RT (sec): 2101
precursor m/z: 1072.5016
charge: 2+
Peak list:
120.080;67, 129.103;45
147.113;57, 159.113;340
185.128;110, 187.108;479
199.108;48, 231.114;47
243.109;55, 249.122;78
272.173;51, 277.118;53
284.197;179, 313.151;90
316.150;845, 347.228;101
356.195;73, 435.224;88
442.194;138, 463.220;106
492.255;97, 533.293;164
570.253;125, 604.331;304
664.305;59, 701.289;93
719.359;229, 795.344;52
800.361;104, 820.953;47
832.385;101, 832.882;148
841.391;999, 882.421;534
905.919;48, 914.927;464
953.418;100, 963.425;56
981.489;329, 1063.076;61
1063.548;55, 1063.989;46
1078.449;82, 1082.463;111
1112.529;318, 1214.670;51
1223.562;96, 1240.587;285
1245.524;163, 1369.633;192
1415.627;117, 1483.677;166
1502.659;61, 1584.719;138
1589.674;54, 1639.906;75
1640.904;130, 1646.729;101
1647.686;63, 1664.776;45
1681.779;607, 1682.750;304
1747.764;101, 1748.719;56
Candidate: SVEFPTNEQMVYDAGESLK
Assignment confidence: 0.99
Modified residues: none
Molecular formula: C93H142N22O34S
Calculated monoisotopic mass: 2142.9780 Da
Error: +5.0 ppm
Explained intensity: 75%
Cleavages seen: 15 of 18
Source protein: Uncharacterized protein (Celly_2654, F0R9X6)
Position in protein: 382-400
Precursor neutral mass: 2142.989 Da
Order taken from the database: S1-V2, G15-E16, S17-L18
Peak assignments: y15^2 = 841.391 | b3 = 316.150 | y15 = 1681.779 | y8 = 882.421 | b2 = 187.108 | y16^2 = 914.927 | a2 = 159.113 | y9 = 981.489 | y10 = 1112.529 | y6 = 604.331 | y11 = 1240.587 | y7 = 719.359 | y12 = 1369.633 | y13 = 1483.677 | y5 = 533.293 | y15-NH3^2 = 832.882 | int PTNE = 442.194 | y14 = 1584.719 | int PTNEQ = 570.253 | b4 = 463.220 | y3 = 347.228 | y15-H2O^2 = 832.385 | y11-NH3 = 1223.562 | int PTNEQM = 701.289 | int PTN = 313.151 | a4 = 435.224 | int EF-CO = 249.122 | F immonium = 120.080 | y1 = 147.113 | int EF = 277.118 | int PT = 199.108 | y16-H2O^2 = 905.919 | precursor-NH3^2 = 1063.989 | y1-H2O = 129.103
Apparently also in the isolation window: ALVITGSSGLYESAMGDGYPR, charge 2, m/z 1072.52; its peaks: b2 = 185.128 | y2 = 272.173 | b3 = 284.197 | y4 = 492.255 | y6 = 664.305 | y7 = 795.344 | y9 = 953.418 | y10 = 1082.463 | y11 = 1245.524 | y13 = 1415.627 | y14 = 1502.659 | y17 = 1747.764

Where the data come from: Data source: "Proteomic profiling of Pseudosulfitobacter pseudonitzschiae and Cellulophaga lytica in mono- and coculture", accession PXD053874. Species listed for the study: Cellulophaga lytica and Pseudosulfitobacter pseudonitzschiae. The sample: material: cells from agar colonies; medium: RMAR agar (1.2% agar). Digestion of the proteins employed trypsin. The fragmentation method was HCD, and the measurements were made on Orbitrap Exploris 480.